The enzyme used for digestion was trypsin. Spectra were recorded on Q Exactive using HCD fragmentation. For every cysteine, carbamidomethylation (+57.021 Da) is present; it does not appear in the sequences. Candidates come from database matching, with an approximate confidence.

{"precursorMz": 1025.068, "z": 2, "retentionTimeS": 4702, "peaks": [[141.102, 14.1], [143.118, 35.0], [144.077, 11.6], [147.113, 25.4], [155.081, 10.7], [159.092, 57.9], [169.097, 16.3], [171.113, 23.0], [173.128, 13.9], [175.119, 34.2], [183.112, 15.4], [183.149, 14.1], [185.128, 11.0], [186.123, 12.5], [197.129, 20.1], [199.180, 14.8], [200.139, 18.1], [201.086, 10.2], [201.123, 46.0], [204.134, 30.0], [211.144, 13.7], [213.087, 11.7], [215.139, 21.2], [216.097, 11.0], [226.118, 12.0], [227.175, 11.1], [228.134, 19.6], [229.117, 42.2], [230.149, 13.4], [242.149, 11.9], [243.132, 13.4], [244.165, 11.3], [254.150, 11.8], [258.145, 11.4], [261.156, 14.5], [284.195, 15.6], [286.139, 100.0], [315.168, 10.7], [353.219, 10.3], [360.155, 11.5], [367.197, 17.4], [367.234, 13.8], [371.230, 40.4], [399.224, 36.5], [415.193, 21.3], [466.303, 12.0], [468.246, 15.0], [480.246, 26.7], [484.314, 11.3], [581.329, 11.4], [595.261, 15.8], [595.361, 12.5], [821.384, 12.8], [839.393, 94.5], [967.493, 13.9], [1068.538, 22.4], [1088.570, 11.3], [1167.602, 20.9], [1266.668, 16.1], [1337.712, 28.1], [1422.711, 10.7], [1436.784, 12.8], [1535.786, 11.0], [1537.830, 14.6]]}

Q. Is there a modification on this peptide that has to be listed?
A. Yes. Present: deamidation on N15.

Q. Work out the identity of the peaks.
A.
ion	m/z
LG-CO internal	143.12
y1	147.11
LG internal	171.11
y2-H2O	186.12
LT-H2O internal	197.13
IL-CO internal	199.18
a2	201.12
y2	204.13
LT internal	215.14
IL internal	227.18
b2	229.12
TK internal	230.15
a3	258.15
LGI internal	284.20
b3	286.14
y3-H2O	315.17
PFN[Deamidated] internal	360.16
a4	371.23
b4	399.22
y4	480.25
y7-H2O	821.38
y7	839.39
y8	967.49
y9	1068.54
y10	1167.60
y11	1266.67
y12	1337.71
y13	1436.78
y14	1537.83

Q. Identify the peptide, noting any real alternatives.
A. DLGILTVAVVTKPFN[Deamidated]FEGK
Match confidence: high